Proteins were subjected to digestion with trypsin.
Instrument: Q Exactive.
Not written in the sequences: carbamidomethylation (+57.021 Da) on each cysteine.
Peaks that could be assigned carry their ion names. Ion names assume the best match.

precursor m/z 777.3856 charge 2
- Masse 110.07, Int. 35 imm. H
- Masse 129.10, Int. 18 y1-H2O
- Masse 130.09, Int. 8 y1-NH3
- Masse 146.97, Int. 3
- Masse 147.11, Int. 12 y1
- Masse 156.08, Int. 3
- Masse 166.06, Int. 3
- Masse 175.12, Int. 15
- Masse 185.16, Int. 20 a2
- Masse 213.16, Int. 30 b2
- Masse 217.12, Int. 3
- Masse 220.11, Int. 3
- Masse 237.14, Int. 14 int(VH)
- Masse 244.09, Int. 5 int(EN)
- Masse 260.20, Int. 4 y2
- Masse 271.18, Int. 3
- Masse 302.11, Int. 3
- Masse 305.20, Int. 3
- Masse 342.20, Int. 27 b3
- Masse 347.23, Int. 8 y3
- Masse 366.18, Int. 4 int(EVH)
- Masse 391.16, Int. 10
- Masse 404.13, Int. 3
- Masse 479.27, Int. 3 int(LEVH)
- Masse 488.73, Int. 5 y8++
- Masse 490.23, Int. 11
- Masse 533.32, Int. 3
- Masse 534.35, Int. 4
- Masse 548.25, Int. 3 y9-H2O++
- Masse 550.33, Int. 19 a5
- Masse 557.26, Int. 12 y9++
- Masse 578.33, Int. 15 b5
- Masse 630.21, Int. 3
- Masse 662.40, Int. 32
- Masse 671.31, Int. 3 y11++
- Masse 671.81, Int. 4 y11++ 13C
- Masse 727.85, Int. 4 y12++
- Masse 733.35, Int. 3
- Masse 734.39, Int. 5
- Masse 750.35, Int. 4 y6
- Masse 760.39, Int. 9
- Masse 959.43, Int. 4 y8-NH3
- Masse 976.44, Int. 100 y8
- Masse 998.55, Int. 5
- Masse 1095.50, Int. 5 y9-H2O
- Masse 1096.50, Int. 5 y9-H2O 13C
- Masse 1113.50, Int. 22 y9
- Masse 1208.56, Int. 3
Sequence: VLEVHPENCESLK, 99%
Chemical formula: C66H108N18O23S; Explained intensity: 75%; Backbone bonds with an ion: 9 of 12; Measured neutral mass: 1552.757 Da